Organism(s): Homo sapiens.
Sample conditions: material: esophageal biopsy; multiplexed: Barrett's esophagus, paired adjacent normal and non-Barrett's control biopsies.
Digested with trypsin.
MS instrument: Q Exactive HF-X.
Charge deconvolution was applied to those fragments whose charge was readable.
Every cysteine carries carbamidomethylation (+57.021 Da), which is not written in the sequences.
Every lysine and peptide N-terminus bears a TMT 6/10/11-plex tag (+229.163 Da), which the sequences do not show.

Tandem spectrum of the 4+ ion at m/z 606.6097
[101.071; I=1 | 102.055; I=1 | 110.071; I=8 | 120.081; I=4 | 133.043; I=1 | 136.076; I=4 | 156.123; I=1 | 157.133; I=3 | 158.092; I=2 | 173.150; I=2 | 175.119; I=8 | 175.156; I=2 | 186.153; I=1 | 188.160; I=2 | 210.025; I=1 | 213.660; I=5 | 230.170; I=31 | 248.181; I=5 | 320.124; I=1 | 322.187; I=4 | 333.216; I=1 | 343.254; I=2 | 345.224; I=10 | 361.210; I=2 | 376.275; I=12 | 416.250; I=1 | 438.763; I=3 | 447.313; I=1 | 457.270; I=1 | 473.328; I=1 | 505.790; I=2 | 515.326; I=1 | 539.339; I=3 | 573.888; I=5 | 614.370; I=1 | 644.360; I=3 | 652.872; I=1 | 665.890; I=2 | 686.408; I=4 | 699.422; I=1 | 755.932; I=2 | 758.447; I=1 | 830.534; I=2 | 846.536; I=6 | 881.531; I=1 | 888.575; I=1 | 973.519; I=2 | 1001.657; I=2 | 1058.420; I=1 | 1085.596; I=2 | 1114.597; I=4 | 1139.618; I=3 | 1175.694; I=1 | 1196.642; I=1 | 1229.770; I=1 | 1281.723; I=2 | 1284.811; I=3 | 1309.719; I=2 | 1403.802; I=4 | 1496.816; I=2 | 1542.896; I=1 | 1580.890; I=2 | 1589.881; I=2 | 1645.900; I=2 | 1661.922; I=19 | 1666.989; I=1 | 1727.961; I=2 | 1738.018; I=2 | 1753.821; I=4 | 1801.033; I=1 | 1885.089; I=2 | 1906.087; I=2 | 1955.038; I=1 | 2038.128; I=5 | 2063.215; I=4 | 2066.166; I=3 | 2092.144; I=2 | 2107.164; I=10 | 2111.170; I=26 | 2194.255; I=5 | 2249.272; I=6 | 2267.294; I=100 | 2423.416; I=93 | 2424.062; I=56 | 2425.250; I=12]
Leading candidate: MYKEEGLKAFYK (90%)
Mods: only the fixed ones | Formula: C103[13C]16H187N19[15N]4O27S | Precursor error: -0.4 ppm | Intensity explained: 33% | Bonds covered: 10 of 11 | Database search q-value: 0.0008
Annotation:
2423.42: prec
230.17: cleaved tag
376.28: y1
2063.22: y11
120.08: imm F
136.08: imm Y
686.41: y3
539.34: y2
1139.62: b5
1284.81: y7
361.21: b1
1309.72: b7
1738.02: b9
1281.72: a7
1885.09: b10
505.79: b4²⁺
102.06: imm E
1666.99: b8
1542.90: y9
1196.64: b6
881.53: b3
333.22: a1